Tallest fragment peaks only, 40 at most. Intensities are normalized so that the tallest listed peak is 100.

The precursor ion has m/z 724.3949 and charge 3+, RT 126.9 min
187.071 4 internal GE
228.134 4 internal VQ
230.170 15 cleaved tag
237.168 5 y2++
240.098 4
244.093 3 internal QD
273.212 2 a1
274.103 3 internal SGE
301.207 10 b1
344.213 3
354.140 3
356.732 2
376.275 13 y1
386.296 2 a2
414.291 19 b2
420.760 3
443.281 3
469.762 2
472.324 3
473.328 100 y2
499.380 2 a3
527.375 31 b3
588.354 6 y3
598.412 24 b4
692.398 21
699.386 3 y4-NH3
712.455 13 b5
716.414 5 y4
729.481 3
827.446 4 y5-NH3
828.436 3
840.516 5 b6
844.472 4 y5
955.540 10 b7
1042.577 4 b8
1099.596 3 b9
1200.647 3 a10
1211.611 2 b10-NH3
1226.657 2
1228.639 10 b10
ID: (+229.16)-ALLANQDSGEVQQDPK(+229.16) (prob. 99%)
Error: -0.3 ppm | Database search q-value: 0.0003 | Protein match: Serine--tRNA ligase, mitochondrial (SARS2, Q9NP81) | Location: 119-134 | Neutral mass: 2170.163 Da

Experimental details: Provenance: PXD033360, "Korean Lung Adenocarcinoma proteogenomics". The sample material stems from Homo sapiens. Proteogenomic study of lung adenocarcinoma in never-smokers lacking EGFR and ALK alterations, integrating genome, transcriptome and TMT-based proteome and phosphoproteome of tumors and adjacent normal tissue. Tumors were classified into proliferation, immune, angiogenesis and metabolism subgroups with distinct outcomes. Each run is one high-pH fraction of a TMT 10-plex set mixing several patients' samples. Sample conditions: material: lung tissue; clinical group: never-smoker lung adenocarcinoma without EGFR or ALK alteration; extract: tryptic peptides, high-pH reversed-phase fraction, global proteome; fraction: 14. The protease here was trypsin. The measurements used Q Exactive as the mass spectrometer and HCD for fragmentation.